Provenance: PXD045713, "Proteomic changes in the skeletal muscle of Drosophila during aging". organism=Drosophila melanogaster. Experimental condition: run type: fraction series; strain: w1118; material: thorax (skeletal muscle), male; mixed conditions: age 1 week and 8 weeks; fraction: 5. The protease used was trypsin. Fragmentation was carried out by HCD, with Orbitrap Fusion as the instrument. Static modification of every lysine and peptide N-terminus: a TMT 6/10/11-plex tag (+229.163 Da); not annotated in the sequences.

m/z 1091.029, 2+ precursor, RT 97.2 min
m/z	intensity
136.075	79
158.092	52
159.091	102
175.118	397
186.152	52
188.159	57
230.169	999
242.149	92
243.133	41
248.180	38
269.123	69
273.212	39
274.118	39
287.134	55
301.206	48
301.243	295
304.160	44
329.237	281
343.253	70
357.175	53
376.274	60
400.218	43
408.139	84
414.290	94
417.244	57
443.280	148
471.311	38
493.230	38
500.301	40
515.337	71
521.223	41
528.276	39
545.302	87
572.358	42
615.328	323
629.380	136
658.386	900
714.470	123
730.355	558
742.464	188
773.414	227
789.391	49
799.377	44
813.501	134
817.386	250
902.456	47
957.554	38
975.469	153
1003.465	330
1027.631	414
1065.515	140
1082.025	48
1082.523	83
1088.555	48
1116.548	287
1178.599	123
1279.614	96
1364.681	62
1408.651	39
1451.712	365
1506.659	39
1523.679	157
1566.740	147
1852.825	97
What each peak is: 175.118 -> y1, 304.160 -> y2, 417.244 -> y3, 545.302 -> y4, 658.386 -> y5, 773.414 -> y6, 902.456 -> y7, 1065.515 -> y8, 1178.599 -> y9, 1364.681 -> y10, 1451.712 -> y11, 1566.740 -> y12, 1852.825 -> y15, 329.237 -> b1, 443.280 -> b2, 500.301 -> b3, 615.328 -> b4, 730.355 -> b5, 817.386 -> b6, 1003.465 -> b7, 1116.548 -> b8, 1279.614 -> b9, 1408.651 -> b10, 1523.679 -> b11, 158.092 -> y1-NH3, 287.134 -> y2-NH3, 400.218 -> y3-NH3, 528.276 -> y4-NH3, 799.377 -> b6-H2O, 1506.659 -> b11-NH3, 301.243 -> a1, 789.391 -> a6, 975.469 -> a7, 1088.555 -> a8, 1082.025 -> parent-H2O 2+, 1082.523 -> parent-NH3 2+, 242.149 -> internal IQ, 243.133 -> internal LE, 274.118 -> internal SW, 357.175 -> internal DIQ, 408.139 -> internal YED, 521.223 -> internal LYED, 136.075 -> imm(Y), 159.091 -> imm(W), 230.169 -> tag ion
First choice: VNGDDSWLYEDIQLER
Match confidence: strong, 90%
Chemical formula: C93[13C]4H146N23[15N]O33; Bond coverage: 15 of 15; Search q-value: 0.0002; Species: Drosophila melanogaster; Order not shown by the fragments: none